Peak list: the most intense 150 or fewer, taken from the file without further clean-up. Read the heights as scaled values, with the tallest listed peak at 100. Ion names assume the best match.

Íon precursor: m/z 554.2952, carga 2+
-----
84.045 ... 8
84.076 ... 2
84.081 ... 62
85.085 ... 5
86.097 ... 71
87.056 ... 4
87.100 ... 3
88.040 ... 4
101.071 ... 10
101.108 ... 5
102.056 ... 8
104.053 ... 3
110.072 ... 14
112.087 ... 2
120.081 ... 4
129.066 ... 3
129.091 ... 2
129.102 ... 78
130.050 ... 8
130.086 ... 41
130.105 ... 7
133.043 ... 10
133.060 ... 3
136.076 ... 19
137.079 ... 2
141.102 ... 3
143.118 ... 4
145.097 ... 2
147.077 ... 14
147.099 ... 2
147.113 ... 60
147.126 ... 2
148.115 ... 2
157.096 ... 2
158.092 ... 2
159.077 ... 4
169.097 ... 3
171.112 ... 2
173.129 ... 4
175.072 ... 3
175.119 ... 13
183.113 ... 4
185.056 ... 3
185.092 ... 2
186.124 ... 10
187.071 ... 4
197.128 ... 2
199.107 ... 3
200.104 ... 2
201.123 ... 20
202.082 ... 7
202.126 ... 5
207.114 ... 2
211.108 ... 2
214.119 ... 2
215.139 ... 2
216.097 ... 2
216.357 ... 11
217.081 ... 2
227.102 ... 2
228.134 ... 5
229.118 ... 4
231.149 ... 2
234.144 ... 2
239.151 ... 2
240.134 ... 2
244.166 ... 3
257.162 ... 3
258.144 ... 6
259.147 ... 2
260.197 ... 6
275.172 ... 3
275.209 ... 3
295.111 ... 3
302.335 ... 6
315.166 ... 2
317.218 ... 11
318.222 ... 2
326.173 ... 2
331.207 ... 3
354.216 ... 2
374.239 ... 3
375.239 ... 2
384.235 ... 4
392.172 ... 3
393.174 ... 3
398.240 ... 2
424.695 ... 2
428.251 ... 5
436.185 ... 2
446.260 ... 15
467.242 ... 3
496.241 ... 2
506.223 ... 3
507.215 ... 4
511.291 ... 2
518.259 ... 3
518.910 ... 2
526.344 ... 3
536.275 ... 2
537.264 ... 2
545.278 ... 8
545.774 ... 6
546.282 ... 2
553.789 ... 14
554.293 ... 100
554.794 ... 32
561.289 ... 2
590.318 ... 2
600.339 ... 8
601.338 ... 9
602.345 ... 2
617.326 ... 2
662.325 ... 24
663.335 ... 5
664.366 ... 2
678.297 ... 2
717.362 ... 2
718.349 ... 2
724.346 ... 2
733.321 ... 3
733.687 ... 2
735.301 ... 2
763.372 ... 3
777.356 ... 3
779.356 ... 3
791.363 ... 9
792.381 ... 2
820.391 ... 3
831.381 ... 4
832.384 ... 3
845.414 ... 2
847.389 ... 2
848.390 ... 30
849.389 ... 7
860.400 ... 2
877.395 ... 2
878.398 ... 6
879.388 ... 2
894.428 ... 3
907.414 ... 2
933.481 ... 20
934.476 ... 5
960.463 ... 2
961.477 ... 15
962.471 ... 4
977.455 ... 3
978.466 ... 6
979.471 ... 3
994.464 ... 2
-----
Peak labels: 147.113 -> y1 +K, 260.197 -> y2 +I, 317.218 -> y3 +G, 446.260 -> y4 +E, 561.289 -> y5 +D, 724.346 -> y6 +Y, 228.134 -> b2 +LN, 384.235 -> b3 +R, 662.325 -> b5 +YD, 791.363 -> b6 +E, 848.390 -> b7 +G, 424.695 -> b7^2+, 961.477 -> b8 +I, 129.102 -> y1-H2O, 130.086 -> y1-NH3, 428.251 -> y4-H2O, 211.108 -> b2-NH3, 763.372 -> a6, 820.391 -> a7, 933.481 -> a8, 554.293 -> precursor^2+, 84.045 -> imm. E-H2O, 84.081 -> imm. K-NH3, 86.097 -> imm. L/I, 87.056 -> imm. N, 88.040 -> imm. D, 101.108 -> imm. K, 102.056 -> imm. E, 112.087 -> imm. R-NH3, 136.076 -> imm. Y, 85.085 -> imm. K-NH3 isotope, 87.100 -> imm. L/I isotope, 130.105 -> y1-H2O isotope, 137.079 -> imm. Y isotope, 148.115 -> y1 isotope, 318.222 -> y3 isotope, 554.794 -> precursor^2+ isotope, 849.389 -> b7 isotope
Matches: {"LNRYDEGIK": "99%"}
Modifications: none
Elemental formula: C48H78N14O16
Protein's organism: Giardia duodenalis
Measured neutral mass: 1106.576 Da
Order not fixed by the main ion series: L1-N2
Likely co-fragmented peptide: KFDDPEVQK (2+), giving 275.172 -> y2, 374.239 -> y3, 506.223 -> b4, 600.339 -> y5, 977.455 -> y8

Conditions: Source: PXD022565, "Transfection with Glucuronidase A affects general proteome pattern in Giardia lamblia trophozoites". The sample was taken from Giardia duodenalis assemblage B. The study tests how stable transfection with a plasmid expressing a foreign gene (E. coli glucuronidase A, GusA, with a puromycin resistance marker) changes the whole proteome of Giardia lamblia WBC6 trophozoites. Untransfected and GusA-transfected trophozoites were compared by label-free shotgun proteomics with three biological replicates each and three repeat injections. Experimental condition: strain: WBC6; material: trophozoites; genotype: wild type (untransfected); medium: modified TYI-S-33. Enzyme: trypsin. Fragmentation was carried out by HCD, with Q Exactive HF as the instrument.